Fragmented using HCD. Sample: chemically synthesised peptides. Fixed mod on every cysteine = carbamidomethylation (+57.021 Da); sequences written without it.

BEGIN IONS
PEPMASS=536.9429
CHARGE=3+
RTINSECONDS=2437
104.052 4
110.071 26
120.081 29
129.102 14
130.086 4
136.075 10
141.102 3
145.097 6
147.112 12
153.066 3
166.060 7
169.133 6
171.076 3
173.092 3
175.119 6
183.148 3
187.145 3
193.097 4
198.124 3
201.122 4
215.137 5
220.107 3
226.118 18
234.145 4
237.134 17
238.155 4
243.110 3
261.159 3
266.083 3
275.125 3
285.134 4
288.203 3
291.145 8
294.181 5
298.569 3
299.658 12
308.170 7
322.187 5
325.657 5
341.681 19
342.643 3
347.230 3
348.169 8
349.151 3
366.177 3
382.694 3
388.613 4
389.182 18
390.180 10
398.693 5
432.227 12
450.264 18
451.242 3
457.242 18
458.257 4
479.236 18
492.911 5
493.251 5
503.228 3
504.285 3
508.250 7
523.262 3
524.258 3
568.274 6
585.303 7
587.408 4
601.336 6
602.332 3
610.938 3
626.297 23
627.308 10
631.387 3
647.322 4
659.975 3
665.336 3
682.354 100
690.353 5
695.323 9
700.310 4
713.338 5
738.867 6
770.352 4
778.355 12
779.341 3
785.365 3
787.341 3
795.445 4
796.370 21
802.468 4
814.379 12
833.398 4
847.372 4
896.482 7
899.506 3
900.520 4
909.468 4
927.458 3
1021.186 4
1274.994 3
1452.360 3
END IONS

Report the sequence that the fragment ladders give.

For precursor m/z 536.9429 and charge 3+: neutral mass 1607.807 Da.

In the y series, reading runs from the C-terminus and begins at water plus a proton (19.018):
y1 147.112: +128.094 = K
y2 294.181: +147.069 = F
y3 457.242: +163.061 = Y
y4 585.303: +128.061 = Q
y5 682.354: +97.051 = P
y6 795.445: +113.091 = L/I
y7 896.482: +101.037 = T
MH+ minus the last y ion: 712.33 = a gap that this step does not resolve

b ladder (N-terminus first), start = proton (1.007):
b2 237.134: +236.127 = perhaps H + V (order unknown)
b3 308.170: +71.036 = A
b5 479.236: +171.066 = perhaps G + N (order unknown)
b6 626.297: +147.061 = F
b7 713.338: +87.041 = S
b8 814.379: +101.041 = T
b9 927.458: +113.079 = L/I

Putting the steps together: [236.127]A[171.066]FSTLPQYFK. This is not a full sequence. I and L are not distinguished.

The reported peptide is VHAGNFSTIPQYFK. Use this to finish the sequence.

236.127: VH, 236.127 by calculation
171.066: GN, 171.064 by calculation
The peptide's calculated mass is 1607.810 Da.

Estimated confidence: 0.99
Ion assignments:
immonium H 110.07
immonium F 120.08
y1-18 129.10
y1-17 130.09
immonium Y 136.08
y1 147.11
int. TI-28 187.15
int. PQ-28 198.12
int. TI 215.14
int. PQ 226.12
b2 237.13
int. AGN 243.11
y2 294.18
b3 308.17
y5^2 341.68
b7-18^2 348.17
int. NFS 349.15
int. PQY 389.18
b8-18^2 398.69
a5 451.24
y3 457.24
b5 479.24
y4-17 568.27
y4 585.30
b6 626.30
y5-17 665.34
y5 682.35
b7-18 695.32
b7 713.34
y6 795.45
b8-18 796.37
b8 814.38
y7 896.48
b9-18 909.47
b9 927.46